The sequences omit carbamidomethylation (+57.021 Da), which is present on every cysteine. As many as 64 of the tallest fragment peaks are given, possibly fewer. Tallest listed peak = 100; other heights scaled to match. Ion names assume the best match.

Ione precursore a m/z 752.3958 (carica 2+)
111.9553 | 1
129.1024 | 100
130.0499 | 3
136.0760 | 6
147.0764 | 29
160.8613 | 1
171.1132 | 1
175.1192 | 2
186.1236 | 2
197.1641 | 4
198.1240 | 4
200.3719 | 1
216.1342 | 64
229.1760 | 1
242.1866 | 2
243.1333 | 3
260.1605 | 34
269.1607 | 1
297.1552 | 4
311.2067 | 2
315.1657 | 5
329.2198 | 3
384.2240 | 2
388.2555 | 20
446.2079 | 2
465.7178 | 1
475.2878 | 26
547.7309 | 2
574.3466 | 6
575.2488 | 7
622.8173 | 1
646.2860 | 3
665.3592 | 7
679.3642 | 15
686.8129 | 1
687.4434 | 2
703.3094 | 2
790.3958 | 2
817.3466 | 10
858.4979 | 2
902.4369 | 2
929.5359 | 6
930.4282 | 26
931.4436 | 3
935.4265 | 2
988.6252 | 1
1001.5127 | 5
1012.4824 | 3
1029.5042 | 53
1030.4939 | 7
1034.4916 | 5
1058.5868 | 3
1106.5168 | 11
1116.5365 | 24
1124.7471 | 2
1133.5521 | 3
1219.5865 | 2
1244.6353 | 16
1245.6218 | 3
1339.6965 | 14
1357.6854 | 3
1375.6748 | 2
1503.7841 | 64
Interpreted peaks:
| m/z | ion |
|---|---|
| 147.0764 | y1 +Q |
| 260.1605 | y2 +L |
| 388.2555 | y3 +K |
| 475.2878 | y4 +S |
| 574.3466 | y5 +V |
| 687.4434 | y6 +L |
| 858.4979 | y8 +GN |
| 929.5359 | y9 +A |
| 1058.5868 | y10 +E |
| 1375.6748 | y13 +GEM |
| 186.1236 | b2 +KG |
| 315.1657 | b3 +E |
| 446.2079 | b4 +M |
| 575.2488 | b5 +E |
| 646.2860 | b6 +A |
| 703.3094 | b7 +G |
| 817.3466 | b8 +N |
| 930.4282 | b9 +L |
| 465.7178 | b9 2+ |
| 1029.5042 | b10 +V |
| 1116.5365 | b11 +S |
| 1244.6353 | b12 +K |
| 622.8173 | b12 2+ |
| 679.3642 | b13 2+ +L |
| 130.0499 | y1-NH3 |
| 243.1333 | y2-NH3 |
| 1357.6854 | y13-H2O |
| 297.1552 | b3-H2O |
| 1012.4824 | b10-NH3 |
| 1339.6965 | b13-H2O |
| 902.4369 | a9 |
| 1001.5127 | a10 |
| 1503.7841 | parent |
| 198.1240 | internal-SK-H2O |
| 216.1342 | internal-SK |
| 242.1866 | internal-KL |
| 311.2067 | internal-SKL-H2O |
| 329.2198 | internal-SKL |
| 384.2240 | internal-GNLV |
Putative peptide: KGEMEAGNLVSKLQ - confident
Mods: none
Chemical formula: C63H110N18O22S
Monoisotopic mass: 1502.7763 Da
Error: +0.5 ppm
Explained intensity: 74%
Bond coverage: 13 of 13
Organism: Nitrososphaera viennensis
Observed mass: 1502.777 Da
Order taken from the database: none

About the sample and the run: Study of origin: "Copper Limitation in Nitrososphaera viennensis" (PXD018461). Organism: Nitrososphaera viennensis EN76. Conditions of this sample: strain: EN76; material: cells; treatment: copper limitation (TETA chelator); time: 13 days; extract: TRIzol protein extract. Protease: trypsin. MS instrument: Q Exactive Plus. Multiply charged fragments may be listed at their singly charged m/z, since the data were charge-deconvoluted.